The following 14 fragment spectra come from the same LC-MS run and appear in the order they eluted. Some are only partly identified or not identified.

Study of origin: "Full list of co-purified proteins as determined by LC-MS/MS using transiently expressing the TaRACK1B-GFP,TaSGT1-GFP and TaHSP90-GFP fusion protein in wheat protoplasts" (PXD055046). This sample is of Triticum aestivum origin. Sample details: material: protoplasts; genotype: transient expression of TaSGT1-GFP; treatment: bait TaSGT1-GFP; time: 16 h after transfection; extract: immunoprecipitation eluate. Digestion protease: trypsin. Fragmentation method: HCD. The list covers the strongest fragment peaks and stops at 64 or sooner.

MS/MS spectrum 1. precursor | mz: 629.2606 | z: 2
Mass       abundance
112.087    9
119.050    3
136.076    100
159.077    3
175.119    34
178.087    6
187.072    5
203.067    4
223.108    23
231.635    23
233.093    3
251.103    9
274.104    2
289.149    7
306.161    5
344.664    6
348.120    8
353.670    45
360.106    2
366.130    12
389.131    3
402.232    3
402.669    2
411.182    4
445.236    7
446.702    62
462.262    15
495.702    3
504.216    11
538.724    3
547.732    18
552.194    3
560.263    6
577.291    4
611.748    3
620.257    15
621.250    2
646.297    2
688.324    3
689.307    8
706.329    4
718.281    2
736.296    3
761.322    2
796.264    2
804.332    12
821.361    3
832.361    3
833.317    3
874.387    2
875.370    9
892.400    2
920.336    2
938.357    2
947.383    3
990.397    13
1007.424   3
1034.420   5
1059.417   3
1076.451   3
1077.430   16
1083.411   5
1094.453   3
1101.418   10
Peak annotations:
112.087,Imm-R-17
136.076,Imm-Y
159.077,int(DA-28)
175.119,y1
187.072,int(DA)
203.067,int(SD)
223.108,a2
233.093,b2-18
251.103,b2
274.104,int(SDA)
344.664,y5-18^2
348.120,b3-18
353.670,y5^2
360.106,int(DED)
366.130,b3
389.131,int(SDAD)
402.669,y6-17^2
411.182,y6^2
445.236,y3-17
446.702,y7^2
462.262,y3
495.702,y8-17^2
504.216,y8^2
538.724,y9-18^2
547.732,y9^2
552.194,b5
560.263,y4-17
577.291,y4
620.257,precursor-18^2
688.324,y5-18
689.307,y5-17
706.329,y5
796.264,b7
804.332,y6-17
821.361,y6
874.387,y7-18
875.370,y7-17
892.400,y7
990.397,y8-17
1007.424,y8
1076.451,y9-18
1077.430,y9-17
1083.411,b9
1094.453,y9
Peptide: YSDADEDMRR
Assignment confidence: 99%
Also possible: n/a

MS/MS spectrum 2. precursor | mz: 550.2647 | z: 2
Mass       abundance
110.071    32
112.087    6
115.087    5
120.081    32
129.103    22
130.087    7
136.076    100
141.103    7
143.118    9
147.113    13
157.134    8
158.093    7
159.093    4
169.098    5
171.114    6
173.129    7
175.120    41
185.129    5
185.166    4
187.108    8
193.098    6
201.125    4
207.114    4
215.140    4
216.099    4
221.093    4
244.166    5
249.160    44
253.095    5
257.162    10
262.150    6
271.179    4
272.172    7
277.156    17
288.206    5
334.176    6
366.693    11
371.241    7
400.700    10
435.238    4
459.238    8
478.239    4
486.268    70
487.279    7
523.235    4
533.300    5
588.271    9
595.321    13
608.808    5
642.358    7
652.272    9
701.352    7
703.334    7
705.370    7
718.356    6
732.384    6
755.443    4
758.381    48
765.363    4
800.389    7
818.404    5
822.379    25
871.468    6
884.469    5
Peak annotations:
112.087,Imm-R-17
136.076,Imm-Y
158.093,y1-17
175.120,y1
249.160,a2
262.150,y2
277.156,b2
334.176,b3
459.238,y8-18^2
523.235,y4
588.271,y5-64
652.272,y5
758.381,y7-64
765.363,y6
822.379,y7
871.468,y8-64
Peptide: YLGLENM[+15.9949]SR isolated at M+1
Assignment confidence: 99%
Also possible: n/a

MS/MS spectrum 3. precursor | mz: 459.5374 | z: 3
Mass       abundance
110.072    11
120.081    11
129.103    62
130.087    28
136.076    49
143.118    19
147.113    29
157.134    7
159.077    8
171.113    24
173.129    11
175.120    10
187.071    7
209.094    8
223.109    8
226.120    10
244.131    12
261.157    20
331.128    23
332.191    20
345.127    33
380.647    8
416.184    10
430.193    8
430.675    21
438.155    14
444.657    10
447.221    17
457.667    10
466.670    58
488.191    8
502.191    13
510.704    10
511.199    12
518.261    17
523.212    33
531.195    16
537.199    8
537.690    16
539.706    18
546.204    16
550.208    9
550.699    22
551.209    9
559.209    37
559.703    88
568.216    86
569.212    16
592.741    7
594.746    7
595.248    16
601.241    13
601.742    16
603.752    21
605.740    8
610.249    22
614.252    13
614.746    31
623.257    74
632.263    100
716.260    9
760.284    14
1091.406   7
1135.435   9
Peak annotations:
129.103,y1-18
130.087,y1-17
136.076,Imm-Y
143.118,a2
147.113,y1
171.113,b2
244.131,y2-17
261.157,y2
332.191,y3
430.193,y4-17
447.221,y4
518.261,y5
594.746,y11-18^2
603.752,y11^2
623.257,y12-18^2
632.263,y12^2
760.284,b7
Peptide: LGSYTEAVADANK and a calcium ion in place of two protons (+37.947 Da), position not fixed by the fragments
Assignment confidence: 90%
Also possible: n/a

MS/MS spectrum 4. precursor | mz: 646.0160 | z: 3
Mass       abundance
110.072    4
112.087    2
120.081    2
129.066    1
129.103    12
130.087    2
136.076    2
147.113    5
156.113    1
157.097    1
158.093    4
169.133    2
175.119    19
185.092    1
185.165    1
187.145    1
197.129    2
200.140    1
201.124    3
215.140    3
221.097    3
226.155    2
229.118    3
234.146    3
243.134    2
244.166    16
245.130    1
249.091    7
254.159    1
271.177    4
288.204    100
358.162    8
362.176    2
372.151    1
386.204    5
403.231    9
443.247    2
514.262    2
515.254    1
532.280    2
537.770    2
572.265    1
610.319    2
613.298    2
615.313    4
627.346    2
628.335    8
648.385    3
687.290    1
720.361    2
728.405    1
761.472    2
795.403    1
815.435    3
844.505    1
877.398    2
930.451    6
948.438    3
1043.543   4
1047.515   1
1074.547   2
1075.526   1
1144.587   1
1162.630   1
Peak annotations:
112.087,Imm-R-17
129.103,y1-18
130.087,y1-17
147.113,y1
234.146,y2
254.159,b2
537.770,y9^2
648.385,b6
761.472,b7
795.403,b14^2
844.505,b8-18
1074.547,y9
Peptide: PRPPSLLTPEKEEDISK
Assignment confidence: 90%
Also possible: n/a

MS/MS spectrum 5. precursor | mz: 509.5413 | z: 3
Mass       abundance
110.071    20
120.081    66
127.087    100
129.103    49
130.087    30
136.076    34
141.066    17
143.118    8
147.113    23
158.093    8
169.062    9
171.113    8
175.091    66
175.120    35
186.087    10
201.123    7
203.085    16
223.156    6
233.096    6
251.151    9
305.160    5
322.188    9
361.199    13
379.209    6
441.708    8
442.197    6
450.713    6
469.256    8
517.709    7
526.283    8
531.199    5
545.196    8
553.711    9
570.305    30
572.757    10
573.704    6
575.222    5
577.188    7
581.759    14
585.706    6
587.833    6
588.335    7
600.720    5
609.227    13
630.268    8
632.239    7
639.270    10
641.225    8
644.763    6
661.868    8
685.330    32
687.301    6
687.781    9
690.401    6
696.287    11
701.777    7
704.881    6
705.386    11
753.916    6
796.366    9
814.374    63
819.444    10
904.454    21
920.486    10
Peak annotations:
120.081,Imm-F
129.103,y1-18
130.087,y1-17
136.076,Imm-Y
147.113,y1
158.093,a2
169.062,b2-17
186.087,b2
545.196,b5-18
Peptide: ANDFDLM[+15.9949]YEQVK and a calcium ion in place of two protons (+37.947 Da), position not fixed by the fragments
Assignment confidence: 25%
Also possible: n/a

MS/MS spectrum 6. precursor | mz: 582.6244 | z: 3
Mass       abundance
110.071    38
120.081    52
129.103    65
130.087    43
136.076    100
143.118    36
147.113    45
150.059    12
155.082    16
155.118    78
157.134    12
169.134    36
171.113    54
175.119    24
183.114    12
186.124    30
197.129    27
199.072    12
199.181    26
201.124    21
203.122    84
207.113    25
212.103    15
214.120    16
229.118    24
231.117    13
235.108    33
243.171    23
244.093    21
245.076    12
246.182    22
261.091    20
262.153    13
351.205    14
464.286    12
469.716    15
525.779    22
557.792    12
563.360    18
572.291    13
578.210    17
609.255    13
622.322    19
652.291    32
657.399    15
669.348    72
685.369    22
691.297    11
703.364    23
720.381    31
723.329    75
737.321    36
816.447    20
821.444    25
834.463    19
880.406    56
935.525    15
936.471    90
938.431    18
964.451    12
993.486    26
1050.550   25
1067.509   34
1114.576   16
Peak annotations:
110.071,Imm-H
136.076,Imm-Y
175.119,y1
262.153,y2
685.369,b6
737.321,y7
964.451,y10
Peptide: HYLSLAPGGLGAYSD[-18.0106]SR
Assignment confidence: 20%
Also possible: HYLSLAPGGLGAYS[-18.0106]DSR (15%)

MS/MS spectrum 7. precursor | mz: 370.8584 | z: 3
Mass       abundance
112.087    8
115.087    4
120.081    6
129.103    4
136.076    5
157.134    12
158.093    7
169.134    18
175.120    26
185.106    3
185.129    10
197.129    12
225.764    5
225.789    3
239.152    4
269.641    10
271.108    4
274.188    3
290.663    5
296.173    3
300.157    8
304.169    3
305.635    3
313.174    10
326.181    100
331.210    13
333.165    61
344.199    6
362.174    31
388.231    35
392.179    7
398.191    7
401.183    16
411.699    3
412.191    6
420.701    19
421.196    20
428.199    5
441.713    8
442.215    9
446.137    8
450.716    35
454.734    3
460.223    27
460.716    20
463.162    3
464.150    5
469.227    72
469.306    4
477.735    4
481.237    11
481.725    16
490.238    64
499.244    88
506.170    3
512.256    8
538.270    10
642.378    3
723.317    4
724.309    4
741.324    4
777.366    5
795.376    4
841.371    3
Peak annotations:
112.087,Imm-R-17
120.081,Imm-F
158.093,y1-17
175.120,y1
271.108,y5^2
274.188,y2
331.210,y3
333.165,y9^3
344.199,int(PVF)
388.231,y4
392.179,y7-18^2
401.183,y7^2
441.713,y8-18^2
450.716,y8^2
490.238,y9-18^2
499.244,y9^2
Peptide: LPVFLDGGVR plus a calcium ion in place of two protons (+37.947 Da), site not determined
Assignment confidence: 45%
Also possible: IPVFLDGGVR with a calcium ion in place of two protons (+37.947 Da) (unlocalised) (45%)

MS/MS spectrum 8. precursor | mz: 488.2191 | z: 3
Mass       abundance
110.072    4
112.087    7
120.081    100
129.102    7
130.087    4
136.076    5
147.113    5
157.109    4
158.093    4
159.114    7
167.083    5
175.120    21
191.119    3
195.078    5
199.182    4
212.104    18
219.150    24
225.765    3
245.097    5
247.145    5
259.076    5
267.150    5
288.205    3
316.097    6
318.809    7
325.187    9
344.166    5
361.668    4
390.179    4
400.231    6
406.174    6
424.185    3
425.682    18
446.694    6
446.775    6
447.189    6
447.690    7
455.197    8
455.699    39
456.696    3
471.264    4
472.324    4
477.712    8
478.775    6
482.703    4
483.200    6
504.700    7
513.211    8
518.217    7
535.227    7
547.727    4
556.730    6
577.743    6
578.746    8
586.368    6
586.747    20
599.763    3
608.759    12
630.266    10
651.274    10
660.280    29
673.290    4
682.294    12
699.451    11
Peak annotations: nothing assigned
Peptide: none found

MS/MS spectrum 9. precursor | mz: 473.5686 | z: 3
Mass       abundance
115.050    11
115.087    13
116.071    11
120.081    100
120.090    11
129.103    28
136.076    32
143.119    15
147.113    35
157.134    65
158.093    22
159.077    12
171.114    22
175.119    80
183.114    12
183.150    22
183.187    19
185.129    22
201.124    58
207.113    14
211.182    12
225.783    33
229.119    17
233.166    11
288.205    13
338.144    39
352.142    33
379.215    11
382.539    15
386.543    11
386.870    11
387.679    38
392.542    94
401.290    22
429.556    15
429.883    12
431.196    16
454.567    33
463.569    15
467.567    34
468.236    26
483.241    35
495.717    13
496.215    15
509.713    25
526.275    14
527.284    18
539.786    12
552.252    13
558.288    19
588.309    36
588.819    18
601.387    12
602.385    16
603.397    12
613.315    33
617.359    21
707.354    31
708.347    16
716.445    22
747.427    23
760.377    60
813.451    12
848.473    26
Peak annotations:
115.050,b2
158.093,y1-17
175.119,y1
288.205,y2
392.542,y10^3
401.290,y3
454.567,y12^3
467.567,precursor-18^3
483.241,y8^2
539.786,y9^2
588.309,y10^2
Peptide: GGEPLPNVSELLR with a calcium ion in place of two protons (+37.947 Da); the site is not settled
Assignment confidence: 90%
Also possible: n/a

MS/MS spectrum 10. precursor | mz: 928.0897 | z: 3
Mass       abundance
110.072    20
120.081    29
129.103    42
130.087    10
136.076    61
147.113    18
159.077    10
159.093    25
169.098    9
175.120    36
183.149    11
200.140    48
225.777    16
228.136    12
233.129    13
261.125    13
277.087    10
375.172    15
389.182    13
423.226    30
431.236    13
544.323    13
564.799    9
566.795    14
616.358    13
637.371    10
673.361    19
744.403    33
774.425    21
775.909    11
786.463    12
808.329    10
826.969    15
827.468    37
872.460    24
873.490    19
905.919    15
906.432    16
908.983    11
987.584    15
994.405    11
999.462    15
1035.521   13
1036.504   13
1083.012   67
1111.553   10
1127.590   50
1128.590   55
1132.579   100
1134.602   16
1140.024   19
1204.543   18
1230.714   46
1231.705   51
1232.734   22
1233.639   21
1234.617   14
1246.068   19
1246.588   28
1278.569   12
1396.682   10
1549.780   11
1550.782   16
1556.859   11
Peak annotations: nothing assigned
Peptide: not identified

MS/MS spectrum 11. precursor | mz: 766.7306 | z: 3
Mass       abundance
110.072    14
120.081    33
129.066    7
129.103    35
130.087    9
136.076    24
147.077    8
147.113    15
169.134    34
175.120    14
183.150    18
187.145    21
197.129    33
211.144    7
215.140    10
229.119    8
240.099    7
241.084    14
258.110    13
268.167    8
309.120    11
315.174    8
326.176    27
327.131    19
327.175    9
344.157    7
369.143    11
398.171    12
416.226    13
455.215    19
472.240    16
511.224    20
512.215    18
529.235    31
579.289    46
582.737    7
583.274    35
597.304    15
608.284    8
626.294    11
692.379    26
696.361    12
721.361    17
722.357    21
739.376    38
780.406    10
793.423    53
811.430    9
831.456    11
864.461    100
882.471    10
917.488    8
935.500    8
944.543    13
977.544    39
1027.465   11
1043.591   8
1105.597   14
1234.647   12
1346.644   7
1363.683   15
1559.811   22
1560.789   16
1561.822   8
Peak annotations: nothing assigned
Peptide: not identified

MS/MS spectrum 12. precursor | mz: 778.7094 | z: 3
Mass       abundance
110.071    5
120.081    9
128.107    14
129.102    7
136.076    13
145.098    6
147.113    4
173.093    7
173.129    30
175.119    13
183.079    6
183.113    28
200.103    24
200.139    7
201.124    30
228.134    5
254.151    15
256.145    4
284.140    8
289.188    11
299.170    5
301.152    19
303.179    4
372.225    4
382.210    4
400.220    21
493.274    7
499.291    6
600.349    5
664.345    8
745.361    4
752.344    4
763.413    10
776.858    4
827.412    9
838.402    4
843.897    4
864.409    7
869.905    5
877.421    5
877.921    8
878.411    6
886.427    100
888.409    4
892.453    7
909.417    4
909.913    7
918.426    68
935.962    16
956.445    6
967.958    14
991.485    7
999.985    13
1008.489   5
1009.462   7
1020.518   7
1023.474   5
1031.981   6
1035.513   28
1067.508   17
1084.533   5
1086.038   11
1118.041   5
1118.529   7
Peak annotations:
120.081,Imm-F
136.076,Imm-Y
145.098,int(TA-28)
173.093,int(TA)
173.129,a2
175.119,y1
183.113,b2-18
200.103,int(AQ)
200.139,int(QV-28)
201.124,b2
228.134,int(QV)
254.151,b3-18
256.145,int(PW-28)
284.140,int(PW)
299.170,int(AQV)
301.152,int(TAQ)
303.179,y2
372.225,a4
382.210,b4-18
400.220,b4
499.291,b5
600.349,y5-64
664.345,y5
752.344,int(PWFGIE[+21.9819])
763.413,y6-64
776.858,y12^2
827.412,y6
869.905,y13^2
886.427,y14-64^2
892.453,y7-64
909.417,y14-18^2
909.913,y14-17^2
918.426,y14^2
935.962,y15-64^2
956.445,y7
967.958,y15^2
999.985,y16-64^2
1020.518,y8-64
1023.474,y16-17^2
1031.981,y16^2
1035.513,y17-64^2
1067.508,y17^2
1086.038,y18-64^2
1118.041,y18^2
Peptide: VTAQVPWFGIEQEYTLM[+15.9949]QR + a sodium ion in place of a proton (+21.982 Da) (site open)
Assignment confidence: 90%
Also possible: n/a

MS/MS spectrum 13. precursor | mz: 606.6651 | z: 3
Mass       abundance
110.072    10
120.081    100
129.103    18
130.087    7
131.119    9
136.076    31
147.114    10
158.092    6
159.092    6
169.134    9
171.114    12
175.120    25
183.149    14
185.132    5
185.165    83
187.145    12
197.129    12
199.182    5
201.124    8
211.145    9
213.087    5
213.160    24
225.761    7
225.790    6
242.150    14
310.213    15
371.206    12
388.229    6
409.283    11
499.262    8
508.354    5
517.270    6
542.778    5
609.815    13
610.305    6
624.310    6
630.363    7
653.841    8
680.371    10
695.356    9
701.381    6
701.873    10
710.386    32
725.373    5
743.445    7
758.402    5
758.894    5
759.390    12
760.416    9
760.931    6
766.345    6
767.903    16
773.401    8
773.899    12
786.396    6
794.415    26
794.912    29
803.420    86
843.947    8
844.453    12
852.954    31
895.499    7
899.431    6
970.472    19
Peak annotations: nothing assigned
Peptide: no confident match

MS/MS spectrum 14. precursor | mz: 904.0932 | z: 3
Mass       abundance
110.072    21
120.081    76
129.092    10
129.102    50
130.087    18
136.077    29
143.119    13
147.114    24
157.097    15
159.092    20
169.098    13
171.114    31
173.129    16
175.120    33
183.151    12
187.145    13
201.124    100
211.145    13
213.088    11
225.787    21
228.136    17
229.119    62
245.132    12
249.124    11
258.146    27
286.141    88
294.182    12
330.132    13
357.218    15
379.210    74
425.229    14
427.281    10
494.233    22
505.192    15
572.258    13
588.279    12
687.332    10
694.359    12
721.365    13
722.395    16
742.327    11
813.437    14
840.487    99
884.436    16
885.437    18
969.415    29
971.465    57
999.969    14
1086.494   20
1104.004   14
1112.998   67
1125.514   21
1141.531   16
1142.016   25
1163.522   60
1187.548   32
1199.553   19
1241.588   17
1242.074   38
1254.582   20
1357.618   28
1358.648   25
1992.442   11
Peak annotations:
120.081,Imm-F
129.102,int(GV-28)
136.077,Imm-Y
143.119,int(LG-28)
157.097,int(GV)
171.114,int(LG)
175.120,y1
201.124,a2
228.136,int(NL)
229.119,b2
258.146,a3
286.141,b3
379.210,y3
494.233,y4
721.365,y6
884.436,y7
885.437,y7 iso1
971.465,y8
999.969,y17^2
1086.494,y9
1104.004,y19-18^2
1112.998,y19^2
1125.514,b10
1163.522,y20^2
1187.548,y10
1241.588,y22^2
1357.618,y12
Peptide: DLGVTPEYDLLDGLTDSYNLDFGR with a sodium ion in place of a proton (+21.982 Da); the site is not settled
Assignment confidence: 90%
Also possible: n/a